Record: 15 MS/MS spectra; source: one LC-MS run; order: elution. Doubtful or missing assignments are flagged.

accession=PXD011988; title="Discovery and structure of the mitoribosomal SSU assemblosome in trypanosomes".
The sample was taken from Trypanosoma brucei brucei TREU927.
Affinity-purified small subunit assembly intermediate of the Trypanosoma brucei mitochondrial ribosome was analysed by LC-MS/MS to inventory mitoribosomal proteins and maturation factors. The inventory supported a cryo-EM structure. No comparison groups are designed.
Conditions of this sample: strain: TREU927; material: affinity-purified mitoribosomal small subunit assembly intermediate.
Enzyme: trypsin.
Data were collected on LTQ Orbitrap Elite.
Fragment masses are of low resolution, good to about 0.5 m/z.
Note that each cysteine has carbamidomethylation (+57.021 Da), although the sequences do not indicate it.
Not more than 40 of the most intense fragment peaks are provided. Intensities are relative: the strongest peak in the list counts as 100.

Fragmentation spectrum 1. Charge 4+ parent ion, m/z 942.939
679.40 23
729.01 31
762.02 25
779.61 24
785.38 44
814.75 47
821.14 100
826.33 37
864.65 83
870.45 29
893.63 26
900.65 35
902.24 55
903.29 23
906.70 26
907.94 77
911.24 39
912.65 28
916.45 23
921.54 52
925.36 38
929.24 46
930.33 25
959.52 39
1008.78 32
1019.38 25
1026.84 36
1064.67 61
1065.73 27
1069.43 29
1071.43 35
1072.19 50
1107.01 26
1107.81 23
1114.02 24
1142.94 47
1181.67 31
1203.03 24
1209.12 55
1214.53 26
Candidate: KVDSFHAN[Deamidated]TQYQHAWPLLSHDDLGNSDQSNNTK [0.50] or KVDSFHANTQ[Deamidated]YQHAWPLLSHDDLGNSDQSNNTK [0.15] or KVDSFHANTQYQ[Deamidated]HAWPLLSHDDLGNSDQSNNTK [0.15]
The site of the modification is ambiguous.
Interpreted peaks (first sequence): 779.61 b13++, 785.38 b7, 893.63 y8, 900.65 b8, 1019.38 y27+++, 1064.67 y10, 1065.73 y10 isotope, 1071.43 y19++, 1107.01 y20++, 1114.02 y29+++, 1181.67 b20++ or y31+++, 1214.53 y32+++

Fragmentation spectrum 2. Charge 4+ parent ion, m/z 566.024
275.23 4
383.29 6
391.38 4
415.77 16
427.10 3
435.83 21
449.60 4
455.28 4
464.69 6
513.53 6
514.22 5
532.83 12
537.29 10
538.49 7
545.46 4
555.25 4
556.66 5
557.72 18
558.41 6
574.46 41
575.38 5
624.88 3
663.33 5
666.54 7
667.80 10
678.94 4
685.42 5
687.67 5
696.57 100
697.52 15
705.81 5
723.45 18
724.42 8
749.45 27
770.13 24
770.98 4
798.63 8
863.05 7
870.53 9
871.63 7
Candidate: GHSN[Deamidated]GRVPGVNAPFFGEFDQK [0.65] or GHSNGRVPGVN[Deamidated]APFFGEFDQK [0.20]
The site of the modification is ambiguous.
Protein: Enoyl-CoA hydratase/isomerase domain-containing protein (Tb11.01.1910, Q383R4)
Interpreted peaks (first sequence): 275.23 y2, 415.77 b13+++, 435.83 y7++, 532.83 b16+++, 537.29 y4, 557.72 y9++, 574.46 b12++, 666.54 y5, 696.57 b14++, 723.45 y6, 724.42 y6 isotope, 770.13 b15++, 798.63 b16++, 863.05 b17++, 870.53 y7

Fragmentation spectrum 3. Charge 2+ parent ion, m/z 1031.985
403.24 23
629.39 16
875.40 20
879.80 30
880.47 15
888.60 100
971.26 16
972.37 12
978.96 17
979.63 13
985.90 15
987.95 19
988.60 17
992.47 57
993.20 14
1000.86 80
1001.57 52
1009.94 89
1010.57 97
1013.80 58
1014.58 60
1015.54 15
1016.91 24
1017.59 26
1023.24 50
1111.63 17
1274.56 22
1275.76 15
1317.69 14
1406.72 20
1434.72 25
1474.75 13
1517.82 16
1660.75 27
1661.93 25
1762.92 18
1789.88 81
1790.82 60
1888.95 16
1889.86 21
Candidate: not identified

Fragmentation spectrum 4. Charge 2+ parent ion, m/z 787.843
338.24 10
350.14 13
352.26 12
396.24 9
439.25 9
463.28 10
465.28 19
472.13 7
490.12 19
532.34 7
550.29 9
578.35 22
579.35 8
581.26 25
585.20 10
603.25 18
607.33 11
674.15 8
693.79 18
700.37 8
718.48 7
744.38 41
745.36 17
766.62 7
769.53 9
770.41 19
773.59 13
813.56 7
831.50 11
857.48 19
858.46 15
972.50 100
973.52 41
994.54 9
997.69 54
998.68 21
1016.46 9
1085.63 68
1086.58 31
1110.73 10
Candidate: GMDN[Deamidated]AIDLYNEYR [0.90]
Cleavages seen: 7 of 12; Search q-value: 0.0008; Protein: Small ribosomal subunit protein uS5 C-terminal domain-containing protein (Tb10.70.0530, Q38AX6)
Interpreted peaks: 338.24 y2, 472.13 b5-H2O, 490.12 b5, 581.26 y4, 585.20 b6-H2O, 603.25 b6, 693.79 y11++, 700.37 b7-H2O, 718.48 b7, 744.38 y5, 745.36 y5 isotope, 813.56 b8-H2O, 831.50 b8, 857.48 y6, 972.50 y7, 973.52 y7 isotope, 994.54 b9, 1085.63 y8, 1086.58 y8 isotope

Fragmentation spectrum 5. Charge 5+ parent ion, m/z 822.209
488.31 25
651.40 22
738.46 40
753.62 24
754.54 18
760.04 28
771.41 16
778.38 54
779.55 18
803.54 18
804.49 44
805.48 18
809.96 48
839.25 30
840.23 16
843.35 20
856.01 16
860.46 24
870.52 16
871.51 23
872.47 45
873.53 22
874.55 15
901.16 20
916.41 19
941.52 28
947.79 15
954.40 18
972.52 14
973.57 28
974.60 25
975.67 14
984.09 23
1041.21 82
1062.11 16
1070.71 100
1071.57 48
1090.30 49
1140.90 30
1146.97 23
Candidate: GEQLCVVPESHILHGEIADSVLQHATAGGNFTSYAELR isolated at M+1 [0.55]
Interpreted peaks: 488.31 y4, 651.40 y5, 738.46 y6, 839.25 y7, 840.23 y7 isotope, 984.09 b28+++, 1041.21 b30+++, 1090.30 b31+++, 1140.90 y32+++

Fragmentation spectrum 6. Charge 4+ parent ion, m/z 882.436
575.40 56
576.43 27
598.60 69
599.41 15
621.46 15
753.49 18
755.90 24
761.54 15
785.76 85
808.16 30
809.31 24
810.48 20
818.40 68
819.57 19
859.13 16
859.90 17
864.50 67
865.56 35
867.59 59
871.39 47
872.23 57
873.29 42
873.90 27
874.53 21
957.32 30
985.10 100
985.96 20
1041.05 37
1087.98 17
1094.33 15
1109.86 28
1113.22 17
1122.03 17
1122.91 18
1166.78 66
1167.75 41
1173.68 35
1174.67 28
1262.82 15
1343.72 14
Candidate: LHRPNMSPLTDEQIEEGLRDPCLLDTLWR and a sodium ion in place of a proton (+21.982 Da), position not fixed by the fragments [0.40]
Interpreted peaks: 575.40 y4, 576.43 y4 isotope, 785.76 b20+++, 808.16 y13++, 871.39 b22+++, 872.23 y14++, 957.32 b16++, 1041.05 y26+++, 1113.22 y18-H2O++, 1122.03 y18++, 1173.68 y9, 1174.67 y9 isotope

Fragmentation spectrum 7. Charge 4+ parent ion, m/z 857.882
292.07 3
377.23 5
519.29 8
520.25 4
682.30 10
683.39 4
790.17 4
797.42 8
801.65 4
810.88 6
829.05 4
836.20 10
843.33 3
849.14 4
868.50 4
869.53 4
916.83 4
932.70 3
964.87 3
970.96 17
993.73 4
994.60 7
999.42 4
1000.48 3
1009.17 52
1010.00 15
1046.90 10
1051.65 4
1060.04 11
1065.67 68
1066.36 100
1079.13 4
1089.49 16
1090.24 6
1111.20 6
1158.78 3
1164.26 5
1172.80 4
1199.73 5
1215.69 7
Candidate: YAGIDDNPTITYKPWDTTEPLMADYGWTR plus a calcium ion in place of two protons (+37.947 Da), site not determined [0.40]
Interpreted peaks: 292.07 b3, 377.23 a4, 519.29 y4, 520.25 b5, 682.30 y5, 683.39 y5 isotope, 797.42 y6, 999.42 y8, 1000.48 y8 isotope, 1009.17 y25+++, 1046.90 y26+++, 1065.67 y27+++, 1089.49 y28+++, 1215.69 b21++

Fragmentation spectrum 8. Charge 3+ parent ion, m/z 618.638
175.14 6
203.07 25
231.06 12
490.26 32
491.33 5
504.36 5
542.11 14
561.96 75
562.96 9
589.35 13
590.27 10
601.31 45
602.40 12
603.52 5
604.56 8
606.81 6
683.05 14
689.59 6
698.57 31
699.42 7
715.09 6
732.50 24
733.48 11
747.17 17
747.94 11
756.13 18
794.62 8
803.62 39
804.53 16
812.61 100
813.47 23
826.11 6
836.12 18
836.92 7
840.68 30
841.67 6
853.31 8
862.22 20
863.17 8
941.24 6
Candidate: MVLDGVQLLDIESIDR, carrying a calcium ion in place of two protons (+37.947 Da) at an undetermined site [0.40]
Interpreted peaks: 175.14 y1, 203.07 a2, 231.06 b2, 490.26 y4, 491.33 y4 isotope, 561.96 b10++, 601.31 y5-H2O, 602.40 y5-H2O isotope, 683.05 b12++, 698.57 y12++, 732.50 y6, 733.48 y6 isotope, 756.13 y13++, 803.62 y14-H2O++, 812.61 y14++, 840.68 b15++, 862.22 y15++

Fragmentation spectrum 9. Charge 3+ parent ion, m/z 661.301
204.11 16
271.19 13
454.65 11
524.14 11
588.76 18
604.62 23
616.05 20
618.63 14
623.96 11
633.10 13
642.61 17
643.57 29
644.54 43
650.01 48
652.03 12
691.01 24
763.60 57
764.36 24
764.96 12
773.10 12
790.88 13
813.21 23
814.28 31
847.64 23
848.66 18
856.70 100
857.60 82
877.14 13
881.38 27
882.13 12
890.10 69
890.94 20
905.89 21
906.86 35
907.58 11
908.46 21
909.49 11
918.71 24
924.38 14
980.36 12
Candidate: unidentified

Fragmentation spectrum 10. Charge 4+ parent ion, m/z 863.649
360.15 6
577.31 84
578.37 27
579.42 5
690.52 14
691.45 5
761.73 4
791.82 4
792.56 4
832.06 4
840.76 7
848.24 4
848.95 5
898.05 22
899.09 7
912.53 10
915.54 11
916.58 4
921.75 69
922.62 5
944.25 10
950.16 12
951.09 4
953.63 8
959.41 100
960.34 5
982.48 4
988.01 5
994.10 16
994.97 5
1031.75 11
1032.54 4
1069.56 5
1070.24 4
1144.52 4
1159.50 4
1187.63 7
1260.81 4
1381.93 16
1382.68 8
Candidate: unknown

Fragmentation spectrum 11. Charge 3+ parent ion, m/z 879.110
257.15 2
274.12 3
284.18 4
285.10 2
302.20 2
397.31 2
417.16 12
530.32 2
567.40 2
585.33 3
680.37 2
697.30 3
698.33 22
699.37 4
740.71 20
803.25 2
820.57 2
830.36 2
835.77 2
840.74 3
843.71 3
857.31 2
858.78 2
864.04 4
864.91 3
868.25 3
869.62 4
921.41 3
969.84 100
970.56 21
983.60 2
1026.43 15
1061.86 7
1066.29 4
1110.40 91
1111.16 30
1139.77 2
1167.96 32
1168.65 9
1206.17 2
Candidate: N[Deamidated]WDPAIPLFLDDVDEQGRPAPLR [0.75]
Interpreted peaks: 274.12 a2, 284.18 b2-H2O, 302.20 b2, 417.16 b3, 585.33 b5, 698.33 b6, 699.37 b6 isotope, 740.71 y20+++ or b13-H2O++, 969.84 y17++, 1026.43 y18++, 1061.86 y19++, 1110.40 y20++, 1167.96 y21++, 1168.65 b10

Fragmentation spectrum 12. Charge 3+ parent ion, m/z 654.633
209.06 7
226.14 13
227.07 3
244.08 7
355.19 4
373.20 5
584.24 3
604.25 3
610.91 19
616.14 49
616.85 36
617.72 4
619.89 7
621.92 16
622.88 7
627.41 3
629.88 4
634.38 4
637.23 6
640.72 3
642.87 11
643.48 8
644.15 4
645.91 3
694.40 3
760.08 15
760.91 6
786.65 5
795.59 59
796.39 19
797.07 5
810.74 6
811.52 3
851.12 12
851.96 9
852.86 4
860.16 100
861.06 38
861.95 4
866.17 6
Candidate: DKEAMENATTFLDLLGGV plus a calcium ion in place of two protons (+37.947 Da), site not determined [0.40]
Interpreted peaks: 226.14 b2-H2O, 244.08 b2, 355.19 b3-H2O, 373.20 b3, 610.91 b11-H2O++, 619.89 b11++, 851.12 y16-H2O++

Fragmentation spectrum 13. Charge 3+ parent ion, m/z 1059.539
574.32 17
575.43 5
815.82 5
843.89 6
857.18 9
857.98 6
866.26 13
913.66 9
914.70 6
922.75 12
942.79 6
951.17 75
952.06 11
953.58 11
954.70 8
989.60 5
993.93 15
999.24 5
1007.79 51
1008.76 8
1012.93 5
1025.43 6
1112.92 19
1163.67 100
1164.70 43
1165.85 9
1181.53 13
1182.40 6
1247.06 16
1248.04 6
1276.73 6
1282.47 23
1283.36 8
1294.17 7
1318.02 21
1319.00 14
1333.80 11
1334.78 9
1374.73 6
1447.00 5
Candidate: DAENLAAMHAELILDTLGIPIYTDSALQR with a sodium ion in place of a proton (+21.982 Da) (unlocalised) [0.40]
Interpreted peaks: 574.32 y5, 575.43 y5 isotope, 857.18 b16-H2O++, 866.26 b16++, 913.66 b17-H2O++, 922.75 b17++, 951.17 b18++, 953.58 y8, 954.70 y8 isotope, 1007.79 b19++, 1112.92 y20++ or b21++, 1163.67 y10, 1164.70 y10 isotope, 1181.53 y21++, 1247.06 y22++, 1276.73 y11, 1282.47 y23++, 1318.02 y24++, 1333.80 y12, 1334.78 y12 isotope, 1447.00 y13

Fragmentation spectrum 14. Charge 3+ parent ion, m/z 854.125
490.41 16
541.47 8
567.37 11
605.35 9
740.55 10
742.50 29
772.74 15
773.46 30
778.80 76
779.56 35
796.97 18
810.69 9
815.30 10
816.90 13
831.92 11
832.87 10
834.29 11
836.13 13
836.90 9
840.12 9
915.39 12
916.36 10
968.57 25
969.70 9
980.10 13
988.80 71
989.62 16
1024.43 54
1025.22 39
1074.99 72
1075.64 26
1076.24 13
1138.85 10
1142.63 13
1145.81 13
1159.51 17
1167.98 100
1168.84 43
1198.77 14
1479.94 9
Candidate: LIWTAFDTPELIGILLHDETIK + a sodium ion in place of a proton (+21.982 Da) (site open) [0.90]
Protein: Uncharacterized protein (Tb10.70.7650, Q38CI0)
Interpreted peaks: 490.41 y4, 541.47 y9++, 567.37 b5-H2O, 605.35 y5, 740.55 b13++, 742.50 y6, 778.80 y20+++, 796.97 b14++, 816.90 y21+++, 915.39 y16++, 968.57 y8, 969.70 y8 isotope, 988.80 y17++, 1024.43 y18++, 1074.99 y19++, 1138.85 y10, 1167.98 y20++, 1198.77 b21-H2O++, 1479.94 b13

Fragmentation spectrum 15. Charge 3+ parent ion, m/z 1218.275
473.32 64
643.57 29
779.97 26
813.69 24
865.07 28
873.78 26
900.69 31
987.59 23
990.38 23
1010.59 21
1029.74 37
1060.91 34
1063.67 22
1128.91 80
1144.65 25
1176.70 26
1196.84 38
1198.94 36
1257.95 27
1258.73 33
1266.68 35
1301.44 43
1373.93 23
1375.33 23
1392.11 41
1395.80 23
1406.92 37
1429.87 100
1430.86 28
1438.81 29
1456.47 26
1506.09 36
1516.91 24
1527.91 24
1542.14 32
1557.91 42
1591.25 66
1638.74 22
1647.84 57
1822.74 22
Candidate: IVPYVLSVDDLTSMMCTAVQN[Deamidated]GEVESGLAVLQGR [0.85]
Cleavages seen: 10 of 33; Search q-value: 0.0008; Protein: Uncharacterized protein (Tb08.30K1.710, Q57TT3)
Interpreted peaks: 473.32 b4 or y4, 643.57 y6, 813.69 y8, 900.69 y9, 990.38 b18-H2O++, 1029.74 y10, 1060.91 y20++, 1128.91 y11, 1196.84 b11-H2O, 1198.94 b22++, 1257.95 y12, 1392.11 y26++, 1429.87 y14, 1430.86 y14 isotope, 1506.09 b28++, 1516.91 b14-NH3, 1557.91 y15, 1591.25 y30++ or b30++, 1638.74 b31-H2O++